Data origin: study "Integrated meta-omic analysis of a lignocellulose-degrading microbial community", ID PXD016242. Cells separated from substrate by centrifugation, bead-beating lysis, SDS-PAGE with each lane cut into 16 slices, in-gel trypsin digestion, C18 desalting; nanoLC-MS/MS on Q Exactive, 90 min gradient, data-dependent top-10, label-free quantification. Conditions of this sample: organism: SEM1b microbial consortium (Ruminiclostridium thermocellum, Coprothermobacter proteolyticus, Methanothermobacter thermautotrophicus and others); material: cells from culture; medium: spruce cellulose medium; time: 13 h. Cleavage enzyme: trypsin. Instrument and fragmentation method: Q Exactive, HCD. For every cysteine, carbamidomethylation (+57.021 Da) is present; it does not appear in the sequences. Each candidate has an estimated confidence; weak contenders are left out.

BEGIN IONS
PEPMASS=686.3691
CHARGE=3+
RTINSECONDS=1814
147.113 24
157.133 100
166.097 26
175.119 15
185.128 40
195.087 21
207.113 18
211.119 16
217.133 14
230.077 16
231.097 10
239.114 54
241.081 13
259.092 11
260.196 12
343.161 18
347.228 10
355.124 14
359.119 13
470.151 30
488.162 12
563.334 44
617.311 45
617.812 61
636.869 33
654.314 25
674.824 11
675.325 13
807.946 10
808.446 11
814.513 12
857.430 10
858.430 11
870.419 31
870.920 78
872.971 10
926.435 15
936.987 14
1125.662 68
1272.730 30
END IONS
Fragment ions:
147.113,y1 +K
260.196,y2 +I
347.228,y3 +S
814.513,y7
1125.662,y10 +PVD
563.334,y10++
1272.730,y11 +F
636.869,y11++
807.946,y14++ +NDI
936.987,y16++ +EE
185.128,b2 +AI
157.133,a2
343.161,int. NDI
359.119,int. END
488.162,int. EEND
808.446,y14++ iso1
Possible identities:
1. AIEENDIFPVDRPTISIK, probable
Mods: none
Elemental formula: C92H149N23O30
Mass error: +0.7 ppm
Explained intensity: 44%
Cleavages seen: 8 of 17
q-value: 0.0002
Observed mass: 2056.085 Da